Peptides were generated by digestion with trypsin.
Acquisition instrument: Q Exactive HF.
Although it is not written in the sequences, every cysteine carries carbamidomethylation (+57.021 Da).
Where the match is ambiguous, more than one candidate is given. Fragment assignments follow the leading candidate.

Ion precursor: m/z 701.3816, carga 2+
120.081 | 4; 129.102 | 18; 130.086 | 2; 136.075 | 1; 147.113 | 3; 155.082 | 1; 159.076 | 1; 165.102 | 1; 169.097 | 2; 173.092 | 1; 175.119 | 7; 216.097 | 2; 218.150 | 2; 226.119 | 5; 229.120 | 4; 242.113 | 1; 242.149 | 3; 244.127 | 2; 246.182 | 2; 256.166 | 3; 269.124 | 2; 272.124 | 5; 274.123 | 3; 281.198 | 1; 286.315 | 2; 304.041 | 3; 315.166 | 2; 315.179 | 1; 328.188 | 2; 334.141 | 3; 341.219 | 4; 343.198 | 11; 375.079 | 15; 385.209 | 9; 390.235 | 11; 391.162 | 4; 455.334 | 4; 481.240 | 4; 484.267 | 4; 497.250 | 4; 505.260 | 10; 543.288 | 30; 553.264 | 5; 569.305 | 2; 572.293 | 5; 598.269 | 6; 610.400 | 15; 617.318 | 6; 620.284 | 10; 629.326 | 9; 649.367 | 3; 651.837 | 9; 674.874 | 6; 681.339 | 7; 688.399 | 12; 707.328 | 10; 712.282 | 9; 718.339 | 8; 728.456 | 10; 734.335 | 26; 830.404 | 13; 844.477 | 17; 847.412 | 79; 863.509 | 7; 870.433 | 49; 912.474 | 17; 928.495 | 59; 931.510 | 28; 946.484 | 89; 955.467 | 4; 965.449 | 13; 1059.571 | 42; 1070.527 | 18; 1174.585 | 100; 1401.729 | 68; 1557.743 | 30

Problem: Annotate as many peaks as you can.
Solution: y1-H2O 129.102; y1-NH3 130.086; y1 147.113; internal DI 229.120; internal KD 244.127; y2 246.182; internal DIV 328.188; b3 343.198; y4 390.235; y5 505.260; y6 620.284; y12²⁺ 651.837; y7 734.335; y8-NH3 830.404; y8 847.412; y9 946.484; y10 1059.571; y11 1174.585

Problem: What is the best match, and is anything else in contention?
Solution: {"VKDIVLNDDGSVK": "99%"}

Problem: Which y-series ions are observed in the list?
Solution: y1, y2, y4, y5, y6, y7, y8, y9, y10, y11 and y12.

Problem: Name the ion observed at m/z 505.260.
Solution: Peak m/z 505.260 -> y5: the last 5 residues (DGSVK), charge 1+.

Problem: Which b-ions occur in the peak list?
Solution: b3.